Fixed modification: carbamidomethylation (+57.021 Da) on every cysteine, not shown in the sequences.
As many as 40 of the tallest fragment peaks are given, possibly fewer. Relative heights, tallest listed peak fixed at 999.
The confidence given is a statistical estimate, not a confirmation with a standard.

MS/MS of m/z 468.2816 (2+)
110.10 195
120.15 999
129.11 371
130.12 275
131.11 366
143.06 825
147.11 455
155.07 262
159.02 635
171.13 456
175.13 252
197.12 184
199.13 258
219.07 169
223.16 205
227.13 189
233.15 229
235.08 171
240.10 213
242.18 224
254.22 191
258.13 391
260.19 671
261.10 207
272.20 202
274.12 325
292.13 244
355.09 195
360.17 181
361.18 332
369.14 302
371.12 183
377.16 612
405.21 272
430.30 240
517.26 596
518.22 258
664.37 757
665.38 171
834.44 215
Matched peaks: 147.11 [y1 +K]; 260.19 [y2 +L]; 430.30 [y4 +GL]; 517.26 [y5 +S]; 664.37 [y6 +F]; 834.44 [y8 +GL]; 159.02 [b2 +TG]; 272.20 [b3 +L]; 129.11 [y1-H2O]; 242.18 [y2-H2O]; 254.22 [b3-H2O]; 131.11 [a2]; 120.15 [immonium F]; 518.22 [y5 iso1]; 665.38 [y6 iso1]
Candidate peptides:
- TGLFSGLLK, probability 99%
Calculated mass: 934.5488 Da
Bond coverage: 7 of 8
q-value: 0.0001
Protein match: High-affinity branched-chain amino acid transport ATP-binding protein LivG (livG, P0A9S8)
Location: 111-119
Observed mass: 934.549 Da
Order not fixed by the main ion series: G6-L7

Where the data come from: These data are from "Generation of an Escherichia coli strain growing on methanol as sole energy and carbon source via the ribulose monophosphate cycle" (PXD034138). The sample is from Escherichia coli. Sample details: material: cells. The protease used was trypsin. These spectra were measured on Orbitrap Fusion Lumos. Low-resolution MS/MS; allow 0.5 m/z on fragment masses.